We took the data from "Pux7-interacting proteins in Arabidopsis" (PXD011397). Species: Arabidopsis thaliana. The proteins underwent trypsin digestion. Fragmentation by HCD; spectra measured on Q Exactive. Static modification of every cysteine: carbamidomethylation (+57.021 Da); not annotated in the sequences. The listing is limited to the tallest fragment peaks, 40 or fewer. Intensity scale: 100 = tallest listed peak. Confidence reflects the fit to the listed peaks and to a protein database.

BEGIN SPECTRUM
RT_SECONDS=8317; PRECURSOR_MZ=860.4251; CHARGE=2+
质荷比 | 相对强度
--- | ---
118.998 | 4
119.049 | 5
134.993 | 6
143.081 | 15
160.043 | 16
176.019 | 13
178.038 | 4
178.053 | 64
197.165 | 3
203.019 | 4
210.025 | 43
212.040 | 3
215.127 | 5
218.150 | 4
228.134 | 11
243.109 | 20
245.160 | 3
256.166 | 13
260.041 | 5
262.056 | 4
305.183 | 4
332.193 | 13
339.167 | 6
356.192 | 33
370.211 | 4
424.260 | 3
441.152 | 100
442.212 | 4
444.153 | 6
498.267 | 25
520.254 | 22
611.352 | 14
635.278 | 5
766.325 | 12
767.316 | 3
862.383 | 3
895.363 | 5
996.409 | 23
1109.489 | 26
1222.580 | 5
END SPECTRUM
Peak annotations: 218.150: y2 +AK, 332.193: y3 +N, 520.254: y5 +GM, 635.278: y6 +D, 766.325: y7 +M, 895.363: y8 +E, 996.409: y9 +T, 1109.489: y10 +L, 1222.580: y11 +L, 143.081: b1 +[Carbamyl]-V, 256.166: b2 +L, 370.211: b3 +N, 498.267: b4 +Q, 611.352: b5 +L, 356.192: internal LNQ
Candidates:
- [Carbamyl]-VLNQLLTEMDGMNAK: 90%
Chemical formula: C71H122N20O25S2
Theoretical neutral mass: 1718.8331 Da
Mass error: +1.5 ppm
Cleavages seen: 12 of 14
Neutral mass: 1718.836 Da
Stretches of unproven order: G11-M12, A14-K15